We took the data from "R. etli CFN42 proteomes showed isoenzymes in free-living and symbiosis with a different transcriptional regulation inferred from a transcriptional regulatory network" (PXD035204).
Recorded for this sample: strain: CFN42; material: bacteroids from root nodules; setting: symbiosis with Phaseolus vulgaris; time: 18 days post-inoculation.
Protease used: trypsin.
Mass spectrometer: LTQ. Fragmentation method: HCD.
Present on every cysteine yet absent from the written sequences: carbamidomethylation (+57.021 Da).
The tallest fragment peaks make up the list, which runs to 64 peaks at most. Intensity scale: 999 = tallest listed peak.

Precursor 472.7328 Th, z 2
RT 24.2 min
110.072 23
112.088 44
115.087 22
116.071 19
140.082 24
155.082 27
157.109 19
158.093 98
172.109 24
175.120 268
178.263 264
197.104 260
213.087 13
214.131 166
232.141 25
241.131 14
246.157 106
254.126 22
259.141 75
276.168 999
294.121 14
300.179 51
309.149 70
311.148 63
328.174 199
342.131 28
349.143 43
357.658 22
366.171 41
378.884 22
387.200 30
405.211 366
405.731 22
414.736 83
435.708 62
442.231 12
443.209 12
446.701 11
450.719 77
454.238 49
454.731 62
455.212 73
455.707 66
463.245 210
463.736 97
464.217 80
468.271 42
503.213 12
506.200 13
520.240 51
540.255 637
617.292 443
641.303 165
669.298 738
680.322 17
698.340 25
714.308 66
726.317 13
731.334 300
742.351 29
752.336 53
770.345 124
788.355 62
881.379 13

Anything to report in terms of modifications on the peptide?
No.

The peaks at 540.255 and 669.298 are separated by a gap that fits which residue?
The difference is 129.043, which corresponds to glutamate (E), residue mass 129.043.

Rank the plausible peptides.
GRNPDETR - confident

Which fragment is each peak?
175.120 [y1+], 276.168 [y2+], 405.211 [y3+], 520.240 [y4+], 617.292 [y5+], 309.149 [y5++], 731.334 [y6+], 366.171 [y6++], 214.131 [b2+], 328.174 [b3+], 540.255 [b5+], 669.298 [b6+], 770.345 [b7+], 157.109 [y1-H2O+], 158.093 [y1-NH3+], 259.141 [y2-NH3+], 387.200 [y3-H2O+], 503.213 [y4-NH3+], 714.308 [y6-NH3+], 357.658 [y6-NH3++], 435.708 [y7-NH3++], 197.104 [b2-NH3+], 311.148 [b3-NH3+], 752.336 [b7-H2O+], 300.179 [a3+], 641.303 [a6+], 742.351 [a7+], 464.217 [parent-NH3++], 213.087 [internal-PD], 342.131 [internal-PDE], 112.088 [R-NH3 immonium]

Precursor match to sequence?
Using the theoretical m/z of 472.7309, one obtains an error of +4.1 ppm.

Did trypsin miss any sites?
Uncut after R2; total 1.

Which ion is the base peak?
The peak at m/z 276.168 comes from y2+, that is, the last 2 residues (TR), charge 1+.

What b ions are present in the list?
b2, b3, b5, b6 and b7.